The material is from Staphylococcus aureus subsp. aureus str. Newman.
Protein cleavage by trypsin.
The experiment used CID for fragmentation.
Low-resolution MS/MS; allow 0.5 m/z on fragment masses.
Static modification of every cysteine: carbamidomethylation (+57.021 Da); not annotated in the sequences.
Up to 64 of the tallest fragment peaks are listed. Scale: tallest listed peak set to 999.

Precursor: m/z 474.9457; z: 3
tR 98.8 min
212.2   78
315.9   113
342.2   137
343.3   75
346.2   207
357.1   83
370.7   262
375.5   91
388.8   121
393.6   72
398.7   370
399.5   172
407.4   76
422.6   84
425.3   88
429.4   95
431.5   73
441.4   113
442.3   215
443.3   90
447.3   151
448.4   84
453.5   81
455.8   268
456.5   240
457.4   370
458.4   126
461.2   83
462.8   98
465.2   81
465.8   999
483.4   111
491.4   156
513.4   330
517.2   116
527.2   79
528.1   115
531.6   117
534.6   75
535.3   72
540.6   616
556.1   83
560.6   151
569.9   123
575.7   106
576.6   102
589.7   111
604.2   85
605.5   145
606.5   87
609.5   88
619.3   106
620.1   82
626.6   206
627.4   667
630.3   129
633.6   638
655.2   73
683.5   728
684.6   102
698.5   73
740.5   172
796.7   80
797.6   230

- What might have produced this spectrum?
  TQQIGVIGLAVMGK[+8.0142] (confident, 99%)

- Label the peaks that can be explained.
  y(4)+ = 442.3, y(5)+ = 513.4, y(7)+ = 683.5, y(7)++ = 342.2, y(8)++ = 398.7, b(6)+ = 627.4, b(7)+ = 740.5, b(8)+ = 797.6, b(9)++ = 455.8, b(10)++ = 491.4, y(4)-NH3+ = 425.3, y(7)+ isotope = 684.6

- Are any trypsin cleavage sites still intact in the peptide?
  The peptide contains none.